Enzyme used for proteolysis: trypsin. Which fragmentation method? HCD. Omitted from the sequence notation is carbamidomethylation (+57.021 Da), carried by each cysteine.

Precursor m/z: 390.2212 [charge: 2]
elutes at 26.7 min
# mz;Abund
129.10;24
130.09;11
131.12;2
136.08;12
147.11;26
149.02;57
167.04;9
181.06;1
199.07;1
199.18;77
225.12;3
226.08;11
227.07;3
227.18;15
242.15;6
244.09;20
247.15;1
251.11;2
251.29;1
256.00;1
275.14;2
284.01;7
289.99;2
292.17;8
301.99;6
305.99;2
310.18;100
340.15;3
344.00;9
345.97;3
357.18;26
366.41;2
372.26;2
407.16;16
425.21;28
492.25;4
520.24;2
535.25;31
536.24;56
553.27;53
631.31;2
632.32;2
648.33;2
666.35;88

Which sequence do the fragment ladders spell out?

The precursor sits at m/z 390.2212 with charge 2+, so the neutral mass is 778.428 Da.

Reading the y ions from the C-terminus, with water plus a proton (19.018) as the start:
y1 147.11: +128.09 = K
y2 310.18: +163.07 = Y
y3 425.21: +115.03 = a gap consistent with D
y4 553.27: +128.06 = Q
y5 666.35: +113.08 = L/I
Mass difference, last y ion to MH+: 113.09 = L/I

Partial sequence: LLQ[gap 115.03]YK. L is written for L/I.

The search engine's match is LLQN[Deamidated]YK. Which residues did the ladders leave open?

Gap 115.03 -> N[Deamidated] (115.027)
Total: 778.423 Da calculated, 778.428 Da from the precursor.

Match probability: 0.98
Marked peaks:
* 129.10 = y1-H2O
* 130.09 = y1-NH3
* 136.08 = imm(Y)
* 147.11 = y1
* 199.18 = a2
* 227.18 = b2
* 242.15 = int. LQ
* 244.09 = int. QN[Deamidated]
* 292.17 = y2-H2O
* 310.18 = y2
* 357.18 = int. LQN[Deamidated]
* 407.16 = int. QN[Deamidated]Y
* 425.21 = y3
* 520.24 = int. LQN[Deamidated]Y
* 535.25 = y4-H2O
* 536.24 = y4-NH3
* 553.27 = y4
* 666.35 = y5